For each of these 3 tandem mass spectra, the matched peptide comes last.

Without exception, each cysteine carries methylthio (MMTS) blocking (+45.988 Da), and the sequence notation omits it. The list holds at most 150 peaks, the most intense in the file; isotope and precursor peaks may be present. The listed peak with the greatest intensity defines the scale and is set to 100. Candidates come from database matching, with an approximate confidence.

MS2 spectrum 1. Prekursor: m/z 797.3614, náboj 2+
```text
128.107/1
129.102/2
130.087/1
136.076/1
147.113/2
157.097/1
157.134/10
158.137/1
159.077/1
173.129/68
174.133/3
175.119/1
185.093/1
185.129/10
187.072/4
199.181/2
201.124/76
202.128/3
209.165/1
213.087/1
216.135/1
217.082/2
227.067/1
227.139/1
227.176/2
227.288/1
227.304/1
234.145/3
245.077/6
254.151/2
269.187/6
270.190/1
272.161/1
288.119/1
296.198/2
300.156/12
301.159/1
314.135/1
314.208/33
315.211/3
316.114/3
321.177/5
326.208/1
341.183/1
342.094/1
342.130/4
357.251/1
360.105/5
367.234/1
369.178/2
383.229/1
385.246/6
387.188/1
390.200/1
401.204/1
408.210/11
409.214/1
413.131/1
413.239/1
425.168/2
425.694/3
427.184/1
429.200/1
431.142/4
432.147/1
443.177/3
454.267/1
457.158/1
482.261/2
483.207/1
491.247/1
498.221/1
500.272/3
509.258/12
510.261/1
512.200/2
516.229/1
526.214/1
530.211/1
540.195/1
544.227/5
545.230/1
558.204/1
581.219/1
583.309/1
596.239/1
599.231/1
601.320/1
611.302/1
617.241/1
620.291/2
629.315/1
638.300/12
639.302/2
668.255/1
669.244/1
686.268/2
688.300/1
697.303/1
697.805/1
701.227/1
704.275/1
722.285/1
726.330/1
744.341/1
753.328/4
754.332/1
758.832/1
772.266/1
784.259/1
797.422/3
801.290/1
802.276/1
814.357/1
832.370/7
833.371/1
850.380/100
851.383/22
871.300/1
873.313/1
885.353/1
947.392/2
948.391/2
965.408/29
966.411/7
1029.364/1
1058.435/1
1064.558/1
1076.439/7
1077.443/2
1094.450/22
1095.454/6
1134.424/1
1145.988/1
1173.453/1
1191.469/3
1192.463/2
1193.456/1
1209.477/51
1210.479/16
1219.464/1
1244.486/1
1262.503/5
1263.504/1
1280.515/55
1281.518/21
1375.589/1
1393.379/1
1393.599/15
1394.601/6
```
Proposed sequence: SLLADEDPDETSSSK
Chance of being right: 99%
Close rivals: none close
Mods: none
Calculated monoisotopic mass: 1592.7053 Da
Precursor error: +1.8 ppm
Fragment assignments:
129.102  y1-H2O+
130.087  y1-NH3+
147.113  y1+
157.134  internal LA-CO
158.137  internal LA-CO isotope
159.077  internal AD-CO
173.129  a2+
174.133  a2+ isotope
185.093  internal DP-CO
185.129  internal LA
187.072  internal AD
199.181  internal LL-CO
201.124  b2+
202.128  b2+ isotope
213.087  internal DP
216.135  y2-H2O+
217.082  internal DE-CO
227.067  internal DE-H2O
227.176  internal LL
234.145  y2+
245.077  internal DE
296.198  b3-H2O+
300.156  internal LAD
301.159  internal LAD isotope
314.208  b3+
315.211  b3+ isotope
316.114  internal ADE
321.177  y3+
342.094  internal DED-H2O
342.130  internal EDP
357.251  a4+
360.105  internal DED
367.234  b4-H2O+
385.246  b4+
390.200  y4-H2O+
408.210  y4+
409.214  y4+ isotope
413.239  internal LLAD
425.694  y8++
429.200  internal LADE
431.142  internal ADED
432.147  internal ADED isotope
443.177  internal PDET
457.158  internal DEDP
482.261  b5-H2O+
483.207  y9++
491.247  y5-H2O+
500.272  b5+
509.258  y5+
510.261  y5+ isotope
530.211  internal PDETS
596.239  y11-H2O++
601.320  a6+
611.302  b6-H2O+
617.241  internal PDETSS
620.291  y6-H2O+
629.315  b6+
638.300  y6+
639.302  y6+ isotope
688.300  y13-H2O++
697.303  y13++
697.805  y13++ isotope
726.330  b7-H2O+
744.341  b7+
753.328  y7+
754.332  y7+ isotope
832.370  y8-H2O+
833.371  y8-H2O+ isotope
850.380  y8+
851.383  y8+ isotope
947.392  y9-H2O+
948.391  y9-H2O+ isotope
965.408  y9+
966.411  y9+ isotope
1076.439  y10-H2O+
1077.443  y10-H2O+ isotope
1094.450  y10+
1095.454  y10+ isotope
1191.469  y11-H2O+
1192.463  y11-H2O+ isotope
1193.456  y11-H2O+ 2nd isotope
1209.477  y11+
1210.479  y11+ isotope
1262.503  y12-H2O+
1263.504  y12-H2O+ isotope
1280.515  y12+
1281.518  y12+ isotope
1375.589  y13-H2O+
1393.599  y13+
1394.601  y13+ isotope

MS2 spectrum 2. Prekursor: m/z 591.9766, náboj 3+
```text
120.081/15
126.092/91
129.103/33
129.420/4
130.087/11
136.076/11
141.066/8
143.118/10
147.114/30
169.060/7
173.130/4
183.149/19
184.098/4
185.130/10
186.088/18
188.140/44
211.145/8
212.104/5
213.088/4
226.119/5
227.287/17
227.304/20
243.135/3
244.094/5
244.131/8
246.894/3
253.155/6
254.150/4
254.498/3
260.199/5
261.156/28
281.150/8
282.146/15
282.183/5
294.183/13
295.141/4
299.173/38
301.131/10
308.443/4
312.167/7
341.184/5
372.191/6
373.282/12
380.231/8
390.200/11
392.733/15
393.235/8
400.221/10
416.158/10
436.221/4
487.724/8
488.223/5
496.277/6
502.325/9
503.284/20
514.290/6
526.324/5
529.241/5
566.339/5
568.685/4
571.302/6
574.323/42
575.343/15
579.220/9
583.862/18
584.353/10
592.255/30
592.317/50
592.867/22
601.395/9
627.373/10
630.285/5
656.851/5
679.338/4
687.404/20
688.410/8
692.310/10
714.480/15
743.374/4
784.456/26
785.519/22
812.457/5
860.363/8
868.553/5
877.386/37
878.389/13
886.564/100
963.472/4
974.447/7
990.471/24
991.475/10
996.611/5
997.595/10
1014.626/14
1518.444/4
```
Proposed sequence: ANLYHYDLPLALENK
Chance of being right: 99%
Close rivals: none close
Mods: none
Calculated monoisotopic mass: 1772.9097 Da
Precursor error: -1.0 ppm
Fragment assignments:
129.103  y1-H2O+
130.087  y1-NH3+
136.076  Y immonium
147.114  y1+
169.060  b2-NH3+
186.088  b2+
244.131  y2-NH3+
261.156  y2+
282.146  b3-NH3+
282.183  internal PLA
299.173  b3+
372.191  y3-H2O+
390.200  y3+
392.733  y7++
393.235  y7++ isotope
416.158  internal HYD
503.284  y4+
529.241  internal HYDL
574.323  y5+
579.220  internal YHYD
656.851  y11++
687.404  y6+
688.410  y6+ isotope
784.456  y7+
860.363  b7-NH3+
877.386  b7+
878.389  b7+ isotope
990.471  b8+
991.475  b8+ isotope

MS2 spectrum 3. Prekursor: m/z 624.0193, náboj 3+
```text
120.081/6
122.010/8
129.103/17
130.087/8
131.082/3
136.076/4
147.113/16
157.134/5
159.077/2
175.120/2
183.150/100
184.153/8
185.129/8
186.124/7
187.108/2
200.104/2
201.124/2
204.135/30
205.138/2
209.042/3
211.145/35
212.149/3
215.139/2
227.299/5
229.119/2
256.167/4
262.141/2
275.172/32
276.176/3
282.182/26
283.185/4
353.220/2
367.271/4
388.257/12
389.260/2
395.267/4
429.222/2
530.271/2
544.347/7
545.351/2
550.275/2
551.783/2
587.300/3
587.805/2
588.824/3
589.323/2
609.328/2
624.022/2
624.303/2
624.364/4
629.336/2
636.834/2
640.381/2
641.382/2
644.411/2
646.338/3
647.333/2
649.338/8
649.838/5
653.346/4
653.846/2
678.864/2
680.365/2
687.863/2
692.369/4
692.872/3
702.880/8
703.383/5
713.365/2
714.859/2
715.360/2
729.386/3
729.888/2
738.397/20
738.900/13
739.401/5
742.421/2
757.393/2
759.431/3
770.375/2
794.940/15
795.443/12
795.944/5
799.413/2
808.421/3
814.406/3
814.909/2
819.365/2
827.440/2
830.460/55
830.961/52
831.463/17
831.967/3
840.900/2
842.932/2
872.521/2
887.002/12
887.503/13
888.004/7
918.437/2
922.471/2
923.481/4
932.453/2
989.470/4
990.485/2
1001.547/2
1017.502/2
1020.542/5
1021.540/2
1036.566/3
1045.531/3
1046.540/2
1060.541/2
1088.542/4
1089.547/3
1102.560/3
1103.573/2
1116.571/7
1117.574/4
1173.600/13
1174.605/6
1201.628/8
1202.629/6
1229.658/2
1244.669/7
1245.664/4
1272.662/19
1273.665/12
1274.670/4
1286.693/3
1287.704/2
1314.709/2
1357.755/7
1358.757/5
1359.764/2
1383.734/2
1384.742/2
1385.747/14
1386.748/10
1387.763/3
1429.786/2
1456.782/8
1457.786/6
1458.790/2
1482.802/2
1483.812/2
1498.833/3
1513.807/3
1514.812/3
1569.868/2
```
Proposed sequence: PIALAVERPTYDGVIAGK
Chance of being right: 99%
Close rivals: none close
Mods: none
Calculated monoisotopic mass: 1869.0360 Da
Precursor error: +0.0 ppm
Fragment assignments:
129.103  y1-H2O+
130.087  y1-NH3+
136.076  Y immonium
147.113  y1+
157.134  internal IA-CO
183.150  a2+
184.153  a2+ isotope
185.129  internal IA
186.124  y2-H2O+
187.108  y2-NH3+
201.124  internal VE-CO
204.135  y2+
205.138  y2+ isotope
211.145  b2+
212.149  b2+ isotope
229.119  internal VE
256.167  internal ALA
275.172  y3+
276.176  y3+ isotope
282.182  b3+
283.185  b3+ isotope
367.271  a4+
388.257  y4+
389.260  y4+ isotope
395.267  b4+
544.347  y6+
545.351  y6+ isotope
588.824  y11++
589.323  y11++ isotope
624.022  precursor+++
653.346  y12++
653.846  y12++ isotope
692.369  b13++
692.872  b13++ isotope
702.880  y13++
703.383  y13++ isotope
729.386  y14-H2O++
729.888  y14-H2O++ isotope
738.397  y14++
738.900  y14++ isotope
739.401  y14++ 2nd isotope
794.940  y15++
795.443  y15++ isotope
795.944  y15++ 2nd isotope
830.460  y16++
830.961  y16++ isotope
831.463  y16++ 2nd isotope
831.967  y16++ 3rd isotope
887.002  y17++
887.503  y17++ isotope
888.004  y17++ 2nd isotope
923.481  y9+
1020.542  y10+
1021.540  y10+ isotope
1383.734  b13+
1384.742  b13+ isotope
1482.802  b14+
1483.812  b14+ isotope

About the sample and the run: organism=Arabidopsis thaliana. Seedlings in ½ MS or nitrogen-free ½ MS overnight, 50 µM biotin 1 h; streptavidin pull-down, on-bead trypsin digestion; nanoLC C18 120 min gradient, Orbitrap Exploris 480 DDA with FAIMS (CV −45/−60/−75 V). The sample: strain: Col-0; material: seedlings, 7-day-old; extract: streptavidin pull-down of biotinylated proteins, on-bead trypsin digest. Cleaved with trypsin. Run on Orbitrap Exploris 480, fragmented with HCD.